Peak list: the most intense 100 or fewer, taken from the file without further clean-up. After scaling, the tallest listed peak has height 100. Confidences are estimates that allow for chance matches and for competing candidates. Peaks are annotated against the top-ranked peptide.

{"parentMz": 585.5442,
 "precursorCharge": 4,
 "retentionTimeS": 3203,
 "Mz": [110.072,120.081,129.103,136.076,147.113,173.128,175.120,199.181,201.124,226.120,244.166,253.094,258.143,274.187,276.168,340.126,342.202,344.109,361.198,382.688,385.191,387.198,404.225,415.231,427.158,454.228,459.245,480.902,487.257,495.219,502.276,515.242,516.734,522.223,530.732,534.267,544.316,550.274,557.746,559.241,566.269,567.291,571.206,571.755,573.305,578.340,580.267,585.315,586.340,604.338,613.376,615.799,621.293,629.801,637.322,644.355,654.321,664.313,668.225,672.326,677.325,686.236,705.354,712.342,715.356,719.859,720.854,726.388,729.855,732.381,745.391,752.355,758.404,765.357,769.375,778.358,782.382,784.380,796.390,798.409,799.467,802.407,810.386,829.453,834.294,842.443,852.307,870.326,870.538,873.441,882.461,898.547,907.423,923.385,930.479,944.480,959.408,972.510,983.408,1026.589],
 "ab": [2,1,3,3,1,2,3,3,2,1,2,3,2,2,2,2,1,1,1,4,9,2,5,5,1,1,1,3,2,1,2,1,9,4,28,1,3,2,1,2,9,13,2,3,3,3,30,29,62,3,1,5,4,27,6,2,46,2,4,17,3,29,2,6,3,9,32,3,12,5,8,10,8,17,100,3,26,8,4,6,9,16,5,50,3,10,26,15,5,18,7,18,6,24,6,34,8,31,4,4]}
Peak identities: {"110.072": "H immonium", "136.076": "Y immonium", "175.120": "y1", "276.168": "y2", "382.688": "y6-H2O^2+", "387.198": "y3-NH3", "404.225": "y3", "522.223": "b9-NH3^2+", "530.732": "b9^2+", "567.291": "y4", "571.755": "b10-NH3^2+", "580.267": "b10^2+", "621.293": "b11-NH3^2+", "629.801": "b11^2+", "654.321": "y5", "720.854": "b13-H2O^2+", "729.855": "b13^2+", "765.357": "y6-NH3", "782.382": "y6", "923.385": "b8"}
Peptide: KANNDNEHHVVLSVQSYQTR 0.99
Chemical formula: C98H155N33O34
Calculated mass: 2338.1414 Da
Precursor mass error: +2.7 ppm
Share of listed intensity explained: 29%
Observed mass: 2338.148 Da

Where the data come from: The study covers Homo sapiens and Toxoplasma gondii RH. Conditions of this sample: strain: RH AP2XII-1 mAID / AP2XI-2 mAID; material: infected human foreskin fibroblast cells; genotype: AP2XII-1 and AP2XI-2 conditional double knockdown (auxin-inducible degron); treatment: indole-3-acetic acid (AP2 depletion); time: 48 h; medium: DMEM with 10% fetal bovine serum. Proteins were subjected to digestion with trypsin. The mass spectrometer was Q Exactive HF.